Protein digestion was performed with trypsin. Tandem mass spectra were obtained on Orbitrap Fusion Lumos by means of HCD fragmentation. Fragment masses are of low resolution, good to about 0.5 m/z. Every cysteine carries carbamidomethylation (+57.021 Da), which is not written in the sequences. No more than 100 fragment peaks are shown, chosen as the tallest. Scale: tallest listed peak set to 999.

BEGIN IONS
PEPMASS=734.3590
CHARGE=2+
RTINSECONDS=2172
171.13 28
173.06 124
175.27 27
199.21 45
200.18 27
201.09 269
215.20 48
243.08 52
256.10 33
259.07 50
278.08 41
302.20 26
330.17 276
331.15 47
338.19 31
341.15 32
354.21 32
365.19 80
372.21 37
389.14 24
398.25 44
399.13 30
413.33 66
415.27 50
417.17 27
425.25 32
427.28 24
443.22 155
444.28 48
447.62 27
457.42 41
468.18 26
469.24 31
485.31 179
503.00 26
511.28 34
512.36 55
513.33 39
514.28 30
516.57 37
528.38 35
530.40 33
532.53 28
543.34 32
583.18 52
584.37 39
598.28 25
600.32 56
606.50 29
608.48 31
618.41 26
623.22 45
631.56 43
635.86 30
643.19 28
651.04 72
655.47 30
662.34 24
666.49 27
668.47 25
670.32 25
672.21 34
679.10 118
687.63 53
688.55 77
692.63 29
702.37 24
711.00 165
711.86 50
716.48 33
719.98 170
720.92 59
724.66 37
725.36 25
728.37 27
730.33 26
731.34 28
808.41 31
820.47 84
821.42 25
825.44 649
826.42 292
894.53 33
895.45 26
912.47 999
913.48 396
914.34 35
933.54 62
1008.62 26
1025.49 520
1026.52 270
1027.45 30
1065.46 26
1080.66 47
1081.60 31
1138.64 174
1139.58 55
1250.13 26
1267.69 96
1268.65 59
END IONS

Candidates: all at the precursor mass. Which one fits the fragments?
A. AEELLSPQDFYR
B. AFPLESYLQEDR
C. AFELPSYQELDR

(A)

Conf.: 0.99
Peak labels: a2 173.06, y1 175.27, b2 201.09, a3 302.20, b3 330.17, y2 338.19, a4 415.27, b4-H2O 425.25, b4 443.22, b4 13C 444.28, y3 485.31, a5 528.38, y4 600.32, y5 728.37, y6-NH3 808.41, y6 825.44, y6 13C 826.42, y7-H2O 894.53, y7 912.47, y7 13C 913.48, y8 1025.49, y8 13C 1026.52, y9 1138.64, y9 13C 1139.58, y10 1267.69, y10 13C 1268.65